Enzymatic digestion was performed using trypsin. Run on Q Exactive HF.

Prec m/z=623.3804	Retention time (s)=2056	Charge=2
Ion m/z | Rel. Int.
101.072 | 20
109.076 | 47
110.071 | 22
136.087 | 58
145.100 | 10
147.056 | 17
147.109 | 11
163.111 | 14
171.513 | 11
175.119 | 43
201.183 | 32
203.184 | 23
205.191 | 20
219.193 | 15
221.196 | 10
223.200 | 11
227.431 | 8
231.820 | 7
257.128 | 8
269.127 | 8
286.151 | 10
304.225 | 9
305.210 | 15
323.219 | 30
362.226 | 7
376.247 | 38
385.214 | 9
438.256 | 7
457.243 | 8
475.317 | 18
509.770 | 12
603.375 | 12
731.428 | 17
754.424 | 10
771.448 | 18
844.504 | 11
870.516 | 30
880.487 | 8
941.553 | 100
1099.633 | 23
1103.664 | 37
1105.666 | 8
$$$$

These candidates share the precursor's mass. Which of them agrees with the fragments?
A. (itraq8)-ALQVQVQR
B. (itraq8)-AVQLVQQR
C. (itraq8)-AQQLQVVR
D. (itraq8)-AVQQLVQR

D; (itraq8)-AVQQLVQR. Ion matches (b and y): 4 for A, 6 for B, 3 for C and 8 for D.

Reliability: very high, 99%
Annotation:
- 175.119: y(1)
- 771.448: y(6)
- 870.516: y(7)
- 376.247: b(1)
- 475.317: b(2)
- 603.375: b(3)
- 731.428: b(4)
- 844.504: b(5)
- 286.151: y(2)-NH3
- 385.214: y(3)-NH3
- 754.424: y(6)-NH3
- 101.072: imm(Q)
- 305.210: intact tag